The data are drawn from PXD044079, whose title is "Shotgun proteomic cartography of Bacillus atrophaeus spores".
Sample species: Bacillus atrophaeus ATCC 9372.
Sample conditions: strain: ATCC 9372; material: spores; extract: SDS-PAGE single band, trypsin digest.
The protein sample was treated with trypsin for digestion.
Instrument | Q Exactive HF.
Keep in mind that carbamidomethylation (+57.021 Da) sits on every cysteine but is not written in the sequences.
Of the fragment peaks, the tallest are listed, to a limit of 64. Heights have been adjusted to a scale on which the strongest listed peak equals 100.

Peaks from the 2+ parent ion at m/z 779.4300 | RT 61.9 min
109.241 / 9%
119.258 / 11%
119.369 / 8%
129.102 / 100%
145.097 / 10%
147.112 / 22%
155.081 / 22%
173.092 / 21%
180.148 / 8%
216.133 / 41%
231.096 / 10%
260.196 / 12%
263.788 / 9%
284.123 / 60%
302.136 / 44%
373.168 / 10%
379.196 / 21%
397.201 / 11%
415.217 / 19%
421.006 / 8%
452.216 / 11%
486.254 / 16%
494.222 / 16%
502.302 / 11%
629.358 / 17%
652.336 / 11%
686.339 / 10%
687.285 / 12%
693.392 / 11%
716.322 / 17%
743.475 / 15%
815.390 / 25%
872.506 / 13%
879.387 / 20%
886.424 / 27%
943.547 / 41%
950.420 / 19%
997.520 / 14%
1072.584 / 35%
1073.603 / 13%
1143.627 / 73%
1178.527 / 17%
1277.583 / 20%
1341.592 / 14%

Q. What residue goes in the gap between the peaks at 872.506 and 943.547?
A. The gap equals 71.041 and corresponds to alanine (A), which has a residue mass of 71.037.

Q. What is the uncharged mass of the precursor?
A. It comes to 1556.845 Da, via (m/z − 1.00728) × 2.

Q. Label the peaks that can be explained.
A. y1 +K at 147.11, y2 +L at 260.20, y4 +NQ at 502.30, y6 +KL at 743.48, y7 +E at 872.51, y8 +A at 943.55, y9 +E at 1072.58, y10 +A at 1143.63, y12 2+ +EI at 693.39, b2 +AT at 173.09, b3 +E at 302.14, b4 +I at 415.22, b5 +A at 486.25, b7 +EA at 686.34, b8 +E at 815.39, y1-H2O at 129.10, b2-H2O at 155.08, b3-H2O at 284.12, b4-H2O at 397.20, a2 at 145.10, internal TE at 231.10

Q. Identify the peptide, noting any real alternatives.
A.
#1 ATEIAEAEKLNQLK (confidence 99%)

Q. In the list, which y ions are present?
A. y1, y2, y4, y6, y7, y8, y9, y10 and y12.

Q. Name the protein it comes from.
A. Flotillin-like protein (BATR1942_13320, A0ABM5M099), residues 241 to 254.